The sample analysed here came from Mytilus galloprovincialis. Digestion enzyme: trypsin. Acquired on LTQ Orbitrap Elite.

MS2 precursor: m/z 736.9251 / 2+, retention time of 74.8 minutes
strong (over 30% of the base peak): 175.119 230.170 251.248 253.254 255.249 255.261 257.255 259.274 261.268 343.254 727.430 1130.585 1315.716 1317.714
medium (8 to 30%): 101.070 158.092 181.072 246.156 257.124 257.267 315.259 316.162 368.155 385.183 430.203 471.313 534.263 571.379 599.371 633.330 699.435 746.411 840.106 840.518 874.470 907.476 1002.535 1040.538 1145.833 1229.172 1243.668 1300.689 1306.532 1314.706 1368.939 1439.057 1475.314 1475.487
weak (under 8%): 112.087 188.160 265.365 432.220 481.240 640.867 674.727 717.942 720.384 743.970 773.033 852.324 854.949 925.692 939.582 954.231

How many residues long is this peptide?
Residue count: 11.

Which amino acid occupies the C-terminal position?
Residue: arginine (R).

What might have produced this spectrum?
[TMT6plex]-LQQQIVSNSAR, 0.99

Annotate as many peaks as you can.
230.170 = cleaved tag; 727.430 = b4; 175.119 = y1; 1130.585 = y10; 343.254 = b1; 471.313 = b2; 315.259 = a1; 840.518 = b5; 599.371 = b3; 101.070 = immonium Q; 1002.535 = y9; 874.470 = y8; 534.263 = y5; 158.092 = y1-NH3; 571.379 = a3; 746.411 = y7; 633.330 = y6; 430.203 = y4-NH3; 385.183 = int(QQQ); 316.162 = y3-NH3; 246.156 = y2; 699.435 = a4; 112.087 = immonium R-NH3; 939.582 = b6